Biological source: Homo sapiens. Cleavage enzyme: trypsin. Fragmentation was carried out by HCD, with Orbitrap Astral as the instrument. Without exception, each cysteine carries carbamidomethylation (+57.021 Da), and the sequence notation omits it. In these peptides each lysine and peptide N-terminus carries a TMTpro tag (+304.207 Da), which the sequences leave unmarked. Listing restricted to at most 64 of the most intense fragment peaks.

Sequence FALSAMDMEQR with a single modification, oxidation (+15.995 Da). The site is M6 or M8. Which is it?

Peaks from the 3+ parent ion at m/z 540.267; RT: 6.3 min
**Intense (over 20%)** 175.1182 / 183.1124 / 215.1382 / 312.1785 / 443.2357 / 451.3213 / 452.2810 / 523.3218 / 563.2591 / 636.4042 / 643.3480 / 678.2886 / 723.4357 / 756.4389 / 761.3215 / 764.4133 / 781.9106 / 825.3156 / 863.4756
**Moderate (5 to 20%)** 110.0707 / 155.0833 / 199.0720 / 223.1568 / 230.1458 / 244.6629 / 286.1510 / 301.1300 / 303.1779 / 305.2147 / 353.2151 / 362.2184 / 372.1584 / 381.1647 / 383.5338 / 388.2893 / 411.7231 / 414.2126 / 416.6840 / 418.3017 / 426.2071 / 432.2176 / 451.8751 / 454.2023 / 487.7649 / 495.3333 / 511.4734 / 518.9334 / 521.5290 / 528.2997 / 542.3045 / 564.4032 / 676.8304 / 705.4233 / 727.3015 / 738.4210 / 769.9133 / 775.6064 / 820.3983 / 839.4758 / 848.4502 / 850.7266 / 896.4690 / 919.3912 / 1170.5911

M6 carries the modification: FALSAM[Oxidation]DMEQR. Looking at y4 at 563.2591 and y5 at 678.2886, the match is with M6, not with M8.

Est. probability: 0.99
Fragment ions:
y1	175.1182
y2-NH3	286.1510
y2	303.1779
intact tag	305.2147
y3-H2O	414.2126
y3	432.2176
b1	452.2810
a2	495.3333
precursor-CH4SO^3	518.9334
b2	523.3218
y4	563.2591
b3	636.4042
y5	678.2886
b4-H2O	705.4233
b4	723.4357
y6-CH4SO	761.3215
y6	825.3156
y8-CH4SO	919.3912